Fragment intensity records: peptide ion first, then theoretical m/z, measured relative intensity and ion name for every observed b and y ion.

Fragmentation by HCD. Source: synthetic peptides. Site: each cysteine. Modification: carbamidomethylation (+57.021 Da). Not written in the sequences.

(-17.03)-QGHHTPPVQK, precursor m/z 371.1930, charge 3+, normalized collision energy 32
147.113 27 y1
169.061 5 b2
222.093 57 b4 2+
236.150 7 y4 2+
272.617 16 b5 2+
275.171 36 y2
284.676 36 y5 2+
306.120 40 b3
321.143 3 b6 2+
369.670 3 b7 2+
374.240 23 y3
443.179 76 b4
471.293 100 y4
544.226 48 b5
568.345 57 y5
641.279 8 b6
837.400 3 b8

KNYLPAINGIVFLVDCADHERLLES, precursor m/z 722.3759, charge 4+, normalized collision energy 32
106.050 4 y1
136.074 6 Y immonium
235.092 3 y2
243.145 5 b2
308.676 10 b5 2+
309.184 2 y5 2+
344.195 5 b6 2+
348.177 2 y3
400.737 5 b7 2+
406.208 6 b3
442.235 2 y7 2+
457.758 6 b8 2+
461.261 1 y4
486.269 60 b9 2+
519.293 63 b4
535.267 2 y9 2+
542.811 5 b10 2+
568.607 2 y14 3+
592.345 1 b11 2+
601.630 1 y15 3+
615.283 22 y10 2+
617.362 14 y5
672.796 33 y11 2+
687.382 93 b6
722.330 93 y12 2+
746.404 11 y6
778.872 69 y13 2+
790.070 2 y21 3+
852.406 100 y14 2+
883.463 15 y7
901.941 82 y15 2+
914.509 4 b8
958.483 5 y16 2+
971.531 45 b9
986.993 12 y17 2+
998.490 8 y8
1044.015 10 y18 2+
1069.527 8 y9
1084.615 13 b10
1183.683 3 b11
1229.558 7 y10
1344.585 7 y11

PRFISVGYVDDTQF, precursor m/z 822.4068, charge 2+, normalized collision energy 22
166.086 3 y1
254.161 6 b2
294.145 27 y2
395.193 16 y3
401.230 2 b3
460.753 1 b8 2+
510.219 4 y4
510.287 2 b9 2+
514.314 22 b4
567.801 4 b10 2+
601.346 9 b5
625.314 14 b11 2+
675.838 23 b12 2+
700.414 33 b6
724.315 12 y6
739.867 100 b13 2+
757.436 8 b7
887.378 2 y7
920.499 27 b8
944.400 11 y8
1019.567 31 b9
1043.468 4 y9
1130.500 7 y10
1134.594 14 b10
1249.621 19 b11
1350.669 19 b12
1390.652 1 y12
1478.727 3 b13

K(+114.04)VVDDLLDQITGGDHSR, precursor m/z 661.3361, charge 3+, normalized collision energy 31
175.119 3 y1
200.109 2 y3 2+
262.151 3 y2
286.133 2 y5 2+
314.644 6 y6 2+
342.214 9 b2
365.167 17 y7 2+
392.714 2 b6 2+
399.210 16 y3
421.709 3 y8 2+
441.282 9 b3
449.256 4 b7 2+
485.739 2 y9 2+
506.769 9 b8 2+
514.237 2 y4
543.252 4 y10 2+
556.309 4 b4
570.798 4 b9 2+
571.258 8 y5
599.794 3 y11 2+
627.340 1 b10 2+
628.280 43 y6
656.336 3 y12 2+
671.336 11 b5
677.864 2 b11 2+
713.850 2 y13 2+
729.327 100 y7
771.363 6 y14 2+
784.420 40 b6
820.897 13 y15 2+
842.411 25 y8
870.432 2 y16 2+
897.504 16 b7
970.470 8 y9
1012.531 12 b8
1085.497 12 y10
1140.589 17 b9
1198.581 2 y11
1253.674 2 b10

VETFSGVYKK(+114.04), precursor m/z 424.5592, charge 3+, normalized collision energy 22
229.118 97 b2
261.156 12 y1
276.661 5 y3 2+
326.195 6 y4 2+
330.166 8 b3
354.706 3 y5 2+
389.251 12 y2
398.222 13 y6 2+
471.756 19 y7 2+
477.234 2 b4
522.280 47 y8 2+
552.314 65 y3
564.266 2 b5
586.801 18 y9 2+
621.288 15 b6
651.382 20 y4
708.404 39 y5
720.356 1 b7
795.436 100 y6
942.504 8 y7

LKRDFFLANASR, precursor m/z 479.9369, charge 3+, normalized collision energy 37
175.119 2 y1
242.186 1 b2
257.161 4 b4 2+
262.151 4 y2
330.695 7 b5 2+
333.188 27 y3
398.287 2 b3
404.229 52 b6 2+
447.231 15 y4
460.771 2 b7 2+
496.290 1 b8 2+
513.314 15 b4
518.268 100 y5
598.812 5 y10 2+
631.352 33 y6
660.383 15 b5
662.860 9 y11 2+
778.421 3 y7
807.451 24 b6
920.535 3 b7

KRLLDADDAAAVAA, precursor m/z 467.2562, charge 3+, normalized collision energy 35
161.092 76 y2
260.160 2 y3
285.203 2 b2
349.221 3 b6 2+
406.735 6 b7 2+
464.248 25 b8 2+
499.767 94 b9 2+
511.371 5 b4
535.285 100 b10 2+
570.804 46 b11 2+
620.338 5 b12 2+
626.398 8 b5
697.436 9 b6
812.462 5 b7
927.489 7 b8
998.527 9 b9
1069.564 7 b10
1140.601 11 b11

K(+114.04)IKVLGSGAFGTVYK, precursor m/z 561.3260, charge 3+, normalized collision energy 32
147.113 16 y1
292.200 2 b4 2+
310.176 44 y2
348.742 4 b5 2+
356.229 14 b2
357.695 20 y6 2+
377.253 1 b6 2+
393.213 3 y7 2+
409.245 12 y3
420.769 4 b7 2+
449.279 5 b8 2+
465.240 1 y9 2+
484.324 10 b3
510.292 12 y4
558.332 3 b10 2+
567.314 98 y5
583.393 29 b4
663.874 9 y13 2+
696.477 18 b5
714.382 100 y6
720.417 2 y14 2+
753.498 16 b6
785.419 28 y7
840.530 12 b7
842.441 42 y8
897.552 15 b8
929.473 14 y9
968.589 17 b9
986.494 34 y10
1099.578 7 y11
1198.647 1 y12

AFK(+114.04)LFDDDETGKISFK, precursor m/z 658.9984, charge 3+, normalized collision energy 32
147.113 33 y1
219.113 22 b2
294.181 14 y2
311.700 3 y5 2+
340.211 6 y6 2+
381.213 50 y3
390.734 19 y7 2+
455.256 11 y8 2+
461.251 94 b3
494.297 33 y4
512.769 16 y9 2+
570.283 19 y10 2+
574.335 23 b4
622.392 11 y5
627.796 41 y11 2+
679.414 53 y6
701.330 100 y12 2+
721.403 7 b5
757.872 81 y13 2+
780.461 61 y7
878.941 42 y14 2+
909.504 26 y8
1024.531 16 y9
1066.484 5 b8
1139.558 19 y10
1254.585 42 y11
1401.653 26 y12
1514.737 7 y13